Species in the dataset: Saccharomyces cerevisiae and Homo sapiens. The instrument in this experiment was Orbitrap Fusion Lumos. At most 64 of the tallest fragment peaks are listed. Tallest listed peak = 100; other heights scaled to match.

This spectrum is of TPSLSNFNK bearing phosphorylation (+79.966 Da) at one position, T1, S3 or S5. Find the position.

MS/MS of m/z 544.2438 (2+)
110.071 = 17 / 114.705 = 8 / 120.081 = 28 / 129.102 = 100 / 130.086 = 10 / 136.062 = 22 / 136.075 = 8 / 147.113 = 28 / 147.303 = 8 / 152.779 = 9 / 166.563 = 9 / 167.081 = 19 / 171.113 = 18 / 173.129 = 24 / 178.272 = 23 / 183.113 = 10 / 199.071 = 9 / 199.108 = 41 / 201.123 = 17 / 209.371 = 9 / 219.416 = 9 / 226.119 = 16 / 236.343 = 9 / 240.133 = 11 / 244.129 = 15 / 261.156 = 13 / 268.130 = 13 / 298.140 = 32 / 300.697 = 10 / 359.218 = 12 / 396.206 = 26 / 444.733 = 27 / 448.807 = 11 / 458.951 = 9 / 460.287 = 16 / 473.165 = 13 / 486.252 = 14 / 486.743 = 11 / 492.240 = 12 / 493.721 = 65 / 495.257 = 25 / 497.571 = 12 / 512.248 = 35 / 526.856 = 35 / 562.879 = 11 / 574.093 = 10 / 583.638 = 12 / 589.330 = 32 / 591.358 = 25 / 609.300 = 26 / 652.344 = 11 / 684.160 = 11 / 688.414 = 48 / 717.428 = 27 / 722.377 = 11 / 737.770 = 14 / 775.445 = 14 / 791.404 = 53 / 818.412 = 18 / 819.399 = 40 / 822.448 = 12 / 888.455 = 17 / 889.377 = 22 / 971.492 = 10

A modification at S3 accounts for b2 at 199.108, y8^2 at 493.721 and y7 at 889.377, whereas one at T1 does not. Supporting ion data: y5 at 609.300 and y6 at 722.377. Fit: S3, not S5. The modification is assigned to S3: TPS[+79.9663]LSNFNK.

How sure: 98%
Peak assignments: 120.08 (imm(F)) | 129.10 (y1-H2O) | 130.09 (y1-NH3) | 147.11 (y1) | 171.11 (a2) | 199.11 (b2) | 244.13 (y2-NH3) | 261.16 (y2) | 268.13 (b3-H3PO4) | 396.21 (y7-H3PO4^2) | 444.73 (y8-H3PO4^2) | 493.72 (y8^2) | 495.26 (p-H3PO4^2) | 609.30 (y5) | 722.38 (y6) | 791.40 (y7-H3PO4) | 888.46 (y8-H3PO4) | 889.38 (y7)